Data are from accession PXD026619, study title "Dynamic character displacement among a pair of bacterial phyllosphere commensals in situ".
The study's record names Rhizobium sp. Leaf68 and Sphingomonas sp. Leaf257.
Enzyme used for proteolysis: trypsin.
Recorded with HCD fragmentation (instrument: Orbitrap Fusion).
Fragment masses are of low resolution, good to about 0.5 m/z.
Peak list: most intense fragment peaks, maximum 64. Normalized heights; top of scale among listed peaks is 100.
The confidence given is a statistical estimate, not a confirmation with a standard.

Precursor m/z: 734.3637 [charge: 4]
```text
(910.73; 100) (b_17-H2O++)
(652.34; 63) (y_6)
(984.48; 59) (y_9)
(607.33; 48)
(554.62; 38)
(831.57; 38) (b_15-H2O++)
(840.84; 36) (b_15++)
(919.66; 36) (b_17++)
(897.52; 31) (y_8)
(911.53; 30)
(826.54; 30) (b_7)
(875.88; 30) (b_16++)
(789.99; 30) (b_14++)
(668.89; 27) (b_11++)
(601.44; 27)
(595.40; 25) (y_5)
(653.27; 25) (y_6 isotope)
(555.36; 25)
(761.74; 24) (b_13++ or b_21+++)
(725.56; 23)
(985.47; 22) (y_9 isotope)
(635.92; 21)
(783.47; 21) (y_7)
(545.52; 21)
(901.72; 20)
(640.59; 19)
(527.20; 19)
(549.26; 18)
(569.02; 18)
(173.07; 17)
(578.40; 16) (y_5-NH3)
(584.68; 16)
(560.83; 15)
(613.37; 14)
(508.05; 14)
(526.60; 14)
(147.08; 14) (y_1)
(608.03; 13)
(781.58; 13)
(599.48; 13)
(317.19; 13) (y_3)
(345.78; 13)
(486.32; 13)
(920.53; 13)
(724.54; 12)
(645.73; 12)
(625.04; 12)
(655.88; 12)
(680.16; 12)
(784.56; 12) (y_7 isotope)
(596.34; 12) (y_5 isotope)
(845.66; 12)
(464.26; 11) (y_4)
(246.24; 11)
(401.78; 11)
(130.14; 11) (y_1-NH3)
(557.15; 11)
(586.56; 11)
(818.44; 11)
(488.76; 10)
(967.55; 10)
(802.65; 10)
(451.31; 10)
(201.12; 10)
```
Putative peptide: ARDNKLQPHEFQGGTASISNMGMFGIK
Reliability: high, 99%
Formula: C126H200N38O39S2; Calculated monoisotopic mass: 2933.4276 Da; Share of listed intensity explained: 50%; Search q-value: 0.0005; Precursor neutral mass: 2933.426 Da; Order not fixed by the main ion series: A1-Q7, P8-F11, Q12-G14, G25-I26